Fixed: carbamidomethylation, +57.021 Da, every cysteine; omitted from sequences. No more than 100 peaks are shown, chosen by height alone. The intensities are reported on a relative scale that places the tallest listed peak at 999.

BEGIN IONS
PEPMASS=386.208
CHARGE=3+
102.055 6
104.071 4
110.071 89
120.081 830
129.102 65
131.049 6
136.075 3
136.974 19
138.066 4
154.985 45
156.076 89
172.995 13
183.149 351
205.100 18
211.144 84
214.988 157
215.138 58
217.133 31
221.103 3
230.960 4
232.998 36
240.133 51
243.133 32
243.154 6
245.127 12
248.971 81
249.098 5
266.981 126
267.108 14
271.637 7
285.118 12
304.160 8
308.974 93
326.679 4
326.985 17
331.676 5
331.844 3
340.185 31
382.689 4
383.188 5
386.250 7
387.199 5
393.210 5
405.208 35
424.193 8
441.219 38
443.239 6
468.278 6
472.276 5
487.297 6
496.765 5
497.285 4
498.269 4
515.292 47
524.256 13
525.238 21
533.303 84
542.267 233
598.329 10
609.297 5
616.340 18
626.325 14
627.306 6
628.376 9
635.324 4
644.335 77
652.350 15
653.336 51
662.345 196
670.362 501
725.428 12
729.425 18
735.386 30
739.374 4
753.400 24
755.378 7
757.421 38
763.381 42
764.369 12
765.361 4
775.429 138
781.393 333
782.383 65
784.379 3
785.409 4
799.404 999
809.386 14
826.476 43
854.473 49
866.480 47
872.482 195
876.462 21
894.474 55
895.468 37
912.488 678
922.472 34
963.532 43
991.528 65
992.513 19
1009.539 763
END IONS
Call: FPIEKTREH
Est. probability: 99%
PTMs: none
Chemical formula: C52H81N15O15
Backbone bonds with an ion: 8 of 8
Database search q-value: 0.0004
From protein: RNA polymerase II subunit A C-terminal domain phosphatase (CTDP1, Q9Y5B0)
Residues: 649-657
Order not shown by the fragments: none
Fragment ions:
156.076  y1
285.118  y2
441.219  y3
542.267  y4
271.637  y4++
670.362  y5
799.404  y6
912.488  y7
1009.539  y8
245.127  b2
138.066  y1-H2O
267.108  y2-H2O
424.193  y3-NH3
524.256  y4-H2O
525.238  y4-NH3
652.350  y5-H2O
653.336  y5-NH3
326.679  y5-H2O++
781.393  y6-H2O
782.383  y6-NH3
894.474  y7-H2O
991.528  y8-H2O
992.513  y8-NH3
496.765  y8-NH3++
217.133  a2
183.149  int PI-CO
211.144  int PI
215.138  int IE-CO
243.133  int IE
340.185  int PIE
386.250  int KTR
387.199  int TRE
468.278  int PIEK
472.276  int IEKT
515.292  int EKTR
725.428  int PIEKTR
102.055  Imm-E
110.071  Imm-H
120.081  Imm-F

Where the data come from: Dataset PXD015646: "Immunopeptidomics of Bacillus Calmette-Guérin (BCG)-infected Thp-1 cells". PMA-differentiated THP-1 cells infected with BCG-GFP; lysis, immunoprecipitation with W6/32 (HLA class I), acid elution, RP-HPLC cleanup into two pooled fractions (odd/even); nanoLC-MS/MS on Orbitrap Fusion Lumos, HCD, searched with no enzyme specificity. The sample: organism: Homo sapiens infected with Mycobacterium bovis BCG; strain: THP-1; material: macrophage-like cells (PMA-differentiated); treatment: infection with BCG-GFP; extract: HLA class I-bound peptides (W6/32 immunoprecipitation); fraction: pooled odd HPLC fractions. Enzyme field: none; sample not digested. The peptides were measured on Orbitrap Fusion Lumos.